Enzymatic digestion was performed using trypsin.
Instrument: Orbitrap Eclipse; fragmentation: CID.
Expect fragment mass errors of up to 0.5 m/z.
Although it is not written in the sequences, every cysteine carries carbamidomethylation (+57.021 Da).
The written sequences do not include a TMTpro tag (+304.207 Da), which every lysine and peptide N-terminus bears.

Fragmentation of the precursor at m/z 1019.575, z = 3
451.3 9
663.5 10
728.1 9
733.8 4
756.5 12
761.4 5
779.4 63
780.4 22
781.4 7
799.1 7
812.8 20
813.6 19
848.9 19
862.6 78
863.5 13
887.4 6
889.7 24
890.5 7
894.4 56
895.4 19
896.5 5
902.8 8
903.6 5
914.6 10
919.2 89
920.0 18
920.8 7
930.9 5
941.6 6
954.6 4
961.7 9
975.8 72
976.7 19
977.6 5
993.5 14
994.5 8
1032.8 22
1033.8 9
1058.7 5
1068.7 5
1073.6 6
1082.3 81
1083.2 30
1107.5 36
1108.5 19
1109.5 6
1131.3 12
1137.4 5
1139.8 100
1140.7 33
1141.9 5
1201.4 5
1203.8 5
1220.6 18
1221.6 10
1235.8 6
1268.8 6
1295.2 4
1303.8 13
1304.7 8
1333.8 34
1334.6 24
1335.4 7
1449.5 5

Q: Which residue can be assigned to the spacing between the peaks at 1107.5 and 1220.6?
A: They sit 113.1 apart, and that matches leucine or isoleucine (L/I) (residue mass 113.1).

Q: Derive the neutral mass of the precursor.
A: In daltons, 3055.703, from (m/z − 1.00728) × 3.

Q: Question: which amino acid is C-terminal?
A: Lysine, written K.

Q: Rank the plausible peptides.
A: FALNHPELVEGLVLINVDPCAK - almost certain, 99%

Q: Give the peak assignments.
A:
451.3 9 y1
663.5 10 b9^2
728.1 9 b10^2
733.8 4 unknown
756.5 12 b11^2
761.4 5 y4-18
779.4 63 y4
780.4 22 y4 13C
781.4 7 unknown
799.1 7 unknown
812.8 20 b12^2
813.6 19 unknown
848.9 19 unknown
862.6 78 b13^2
863.5 13 unknown
887.4 6 b5
889.7 24 unknown
890.5 7 unknown
894.4 56 y5
895.4 19 y5 13C
896.5 5 unknown
902.8 8 unknown
903.6 5 unknown
914.6 10 unknown
919.2 89 b14^2
920.0 18 unknown
920.8 7 unknown
930.9 5 unknown
941.6 6 unknown
954.6 4 unknown
961.7 9 unknown
975.8 72 b15^2
976.7 19 unknown
977.6 5 unknown
993.5 14 y6
994.5 8 y6 13C
1032.8 22 b16^2
1033.8 9 unknown
1058.7 5 unknown
1068.7 5 unknown
1073.6 6 unknown
1082.3 81 b17^2
1083.2 30 unknown
1107.5 36 y7
1108.5 19 y7 13C
1109.5 6 unknown
1131.3 12 unknown
1137.4 5 unknown
1139.8 100 b18^2
1140.7 33 unknown
1141.9 5 unknown
1201.4 5 unknown
1203.8 5 unknown
1220.6 18 y8
1221.6 10 y8 13C
1235.8 6 unknown
1268.8 6 unknown
1295.2 4 unknown
1303.8 13 b21^2
1304.7 8 unknown
1333.8 34 y9
1334.6 24 y9 13C
1335.4 7 unknown
1449.5 5 unknown

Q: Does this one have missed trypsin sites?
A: No missed sites.

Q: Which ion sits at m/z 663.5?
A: m/z 663.5 is identified as b9^2, representing the first 9 residues (FALNHPELV), charge 2+.

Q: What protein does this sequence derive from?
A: Protein NDRG3 (NDRG3, Q9UGV2), residues 147 to 168.

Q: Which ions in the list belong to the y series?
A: y1, y4, y5, y6, y7, y8 and y9.